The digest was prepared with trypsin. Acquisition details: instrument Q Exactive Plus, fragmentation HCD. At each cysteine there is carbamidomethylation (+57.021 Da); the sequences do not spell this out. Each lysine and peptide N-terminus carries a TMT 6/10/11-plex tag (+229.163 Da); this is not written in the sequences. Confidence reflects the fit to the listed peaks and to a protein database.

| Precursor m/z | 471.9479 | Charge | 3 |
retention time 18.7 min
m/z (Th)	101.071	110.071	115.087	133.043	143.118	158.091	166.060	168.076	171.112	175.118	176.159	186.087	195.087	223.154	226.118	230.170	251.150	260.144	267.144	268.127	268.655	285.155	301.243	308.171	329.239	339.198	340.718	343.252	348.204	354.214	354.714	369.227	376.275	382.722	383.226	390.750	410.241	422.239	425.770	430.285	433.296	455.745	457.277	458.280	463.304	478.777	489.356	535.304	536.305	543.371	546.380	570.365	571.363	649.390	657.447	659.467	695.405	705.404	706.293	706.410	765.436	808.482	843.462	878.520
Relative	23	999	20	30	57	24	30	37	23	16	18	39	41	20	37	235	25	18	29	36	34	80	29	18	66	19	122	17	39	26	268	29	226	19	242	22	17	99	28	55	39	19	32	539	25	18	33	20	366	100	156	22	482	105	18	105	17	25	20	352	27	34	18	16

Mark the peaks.
  376.275 y1 +K
  536.305 y2 +C
  268.655 y2^2
  649.390 y3 +L
  706.410 y4 +G
  843.462 y5 +H
  422.239 y5^2
  478.777 y6^2 +I
  329.239 b1 +V
  458.280 b2 +E
  571.363 b3 +I
  354.714 b4^2 +H
  765.436 b5 +G
  383.226 b5^2
  878.520 b6 +L
  260.144 y2-NH3^2
  301.243 a1
  430.285 a2
  543.371 a3
  143.118 int. GL-CO
  171.112 int. GL
  195.087 int. HG
  223.154 int. IH-CO
  251.150 int. IH
  308.171 int. IHG
  110.071 immonium H
  133.043 immonium C(cam)
  230.170 cleaved tag

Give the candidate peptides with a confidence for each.
VEIHGLCK - secure

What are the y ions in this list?
y1, y2, y3, y4, y5 and y6.

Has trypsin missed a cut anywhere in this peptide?
It has none.

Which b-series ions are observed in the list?
b1, b2, b3, b4, b5 and b6.